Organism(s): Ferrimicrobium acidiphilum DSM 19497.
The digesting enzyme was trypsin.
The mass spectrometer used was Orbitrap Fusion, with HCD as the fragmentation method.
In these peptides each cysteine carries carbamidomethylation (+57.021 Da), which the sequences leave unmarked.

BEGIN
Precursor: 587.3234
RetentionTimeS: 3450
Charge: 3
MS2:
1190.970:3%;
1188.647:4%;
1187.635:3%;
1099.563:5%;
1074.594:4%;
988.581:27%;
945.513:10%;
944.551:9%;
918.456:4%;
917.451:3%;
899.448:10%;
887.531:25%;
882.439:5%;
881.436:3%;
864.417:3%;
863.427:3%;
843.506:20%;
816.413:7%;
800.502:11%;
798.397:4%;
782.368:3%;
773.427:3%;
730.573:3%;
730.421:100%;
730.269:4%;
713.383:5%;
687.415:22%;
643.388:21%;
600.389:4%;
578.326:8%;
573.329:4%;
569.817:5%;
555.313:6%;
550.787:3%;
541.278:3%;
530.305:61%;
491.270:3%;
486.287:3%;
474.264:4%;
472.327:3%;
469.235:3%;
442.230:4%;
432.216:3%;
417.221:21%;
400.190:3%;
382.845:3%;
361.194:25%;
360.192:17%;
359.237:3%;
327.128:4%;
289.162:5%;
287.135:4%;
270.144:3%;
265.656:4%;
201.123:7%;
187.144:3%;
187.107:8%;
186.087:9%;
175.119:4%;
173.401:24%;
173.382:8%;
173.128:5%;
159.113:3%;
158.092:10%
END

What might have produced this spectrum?
VSTATLNETISIIQNR
ID confidence: 0.99

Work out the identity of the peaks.
* 175.119 = y1
* 289.162 = y2
* 417.221 = y3
* 530.305 = y4
* 265.656 = y4^2+
* 643.388 = y5
* 730.421 = y6
* 843.506 = y7
* 944.551 = y8
* 1187.635 = y10
* 187.107 = b2
* 573.329 = b6
* 816.413 = b8
* 917.451 = b9
* 158.092 = y1-17
* 400.190 = y3-17
* 713.383 = y6-17
* 270.144 = b3-18
* 442.230 = b5-18
* 555.313 = b6-18
* 798.397 = b8-18
* 899.448 = b9-18
* 1099.563 = b11-18
* 159.113 = a2
* 173.128 = IS-28 internal
* 201.123 = IS internal
* 918.456 = b9 iso1
* 1188.647 = y10 iso1

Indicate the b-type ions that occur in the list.
b2, b6, b8 and b9.